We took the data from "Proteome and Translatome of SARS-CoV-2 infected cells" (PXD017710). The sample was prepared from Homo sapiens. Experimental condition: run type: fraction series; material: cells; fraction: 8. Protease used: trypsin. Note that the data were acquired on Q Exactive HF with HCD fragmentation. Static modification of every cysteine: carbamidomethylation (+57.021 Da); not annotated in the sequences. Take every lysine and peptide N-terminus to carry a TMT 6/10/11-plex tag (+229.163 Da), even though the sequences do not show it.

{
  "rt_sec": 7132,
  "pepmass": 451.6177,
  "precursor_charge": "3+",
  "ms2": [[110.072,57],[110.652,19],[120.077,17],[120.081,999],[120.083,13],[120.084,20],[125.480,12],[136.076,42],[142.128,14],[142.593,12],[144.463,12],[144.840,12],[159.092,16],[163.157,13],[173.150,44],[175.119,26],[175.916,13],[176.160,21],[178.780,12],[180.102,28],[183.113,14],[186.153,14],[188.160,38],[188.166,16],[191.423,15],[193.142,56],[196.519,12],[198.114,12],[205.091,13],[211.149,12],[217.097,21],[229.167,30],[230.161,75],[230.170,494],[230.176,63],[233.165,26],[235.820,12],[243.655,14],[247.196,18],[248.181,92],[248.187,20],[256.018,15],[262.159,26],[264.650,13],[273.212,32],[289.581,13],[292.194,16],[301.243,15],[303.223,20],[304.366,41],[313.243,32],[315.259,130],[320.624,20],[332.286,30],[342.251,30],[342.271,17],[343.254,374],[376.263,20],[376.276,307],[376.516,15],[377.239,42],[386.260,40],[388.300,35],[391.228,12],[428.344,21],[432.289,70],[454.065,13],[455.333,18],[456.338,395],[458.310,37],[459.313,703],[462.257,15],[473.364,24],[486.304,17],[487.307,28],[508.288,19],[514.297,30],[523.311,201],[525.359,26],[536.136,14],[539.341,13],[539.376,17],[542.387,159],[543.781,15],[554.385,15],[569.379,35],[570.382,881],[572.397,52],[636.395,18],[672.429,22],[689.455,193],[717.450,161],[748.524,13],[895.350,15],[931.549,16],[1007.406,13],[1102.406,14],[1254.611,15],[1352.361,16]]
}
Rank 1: LLNFLM[+15.9949]K, almost certain
Mods: oxidation on M6
Error: +0.7 ppm
From protein: DNA-dependent protein kinase catalytic subunit (PRKDC, P78527)
Stretches of unproven order: none
Explained peaks: 120.08 = immonium F, 570.38 = b3+, 459.31 = y2-CH4SO+, 230.17 = intact tag, 456.34 = b2+, 343.25 = b1+, 376.28 = y1+, 523.31 = y2+, 689.46 = a4+, 717.45 = b4+, 542.39 = a3+, 315.26 = a1+, 230.16 = y2-CH4SO++, 572.40 = y3-CH4SO+, 262.16 = y2++, 428.34 = a2+, 636.40 = y3+